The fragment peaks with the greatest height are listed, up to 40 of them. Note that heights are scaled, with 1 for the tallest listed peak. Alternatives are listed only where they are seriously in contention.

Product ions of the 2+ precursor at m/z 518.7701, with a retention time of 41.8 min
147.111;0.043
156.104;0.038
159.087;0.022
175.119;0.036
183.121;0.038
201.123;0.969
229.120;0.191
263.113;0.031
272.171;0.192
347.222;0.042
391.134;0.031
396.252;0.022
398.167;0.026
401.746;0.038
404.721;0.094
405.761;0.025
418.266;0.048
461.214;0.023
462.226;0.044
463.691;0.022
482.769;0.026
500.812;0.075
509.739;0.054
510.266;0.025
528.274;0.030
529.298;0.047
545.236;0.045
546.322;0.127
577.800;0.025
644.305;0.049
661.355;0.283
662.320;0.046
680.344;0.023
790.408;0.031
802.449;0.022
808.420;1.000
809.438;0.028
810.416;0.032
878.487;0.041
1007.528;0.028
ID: DIFDQATVK (confidence 99%)
Mods: none; Precursor mass error: +1.9 ppm; Intensity explained: 72%; Bonds covered: 6 of 8; Protein match: Acetyl-CoA carboxylase ACC1 (ACC1, S8FE00); Protein positions: 500-508; Measured neutral mass: 1035.526 Da
Marked peaks:
808.42  y7+
201.12  a2+
661.36  y6+
229.12  b2+
546.32  y5+
404.72  y7++
418.27  y4+
529.30  y5-NH3+
147.11  y1+
347.22  y3+
790.41  y7-H2O+
510.27  p-NH3++

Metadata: Sample origin: Toxoplasma gondii ME49. Cleaved with trypsin.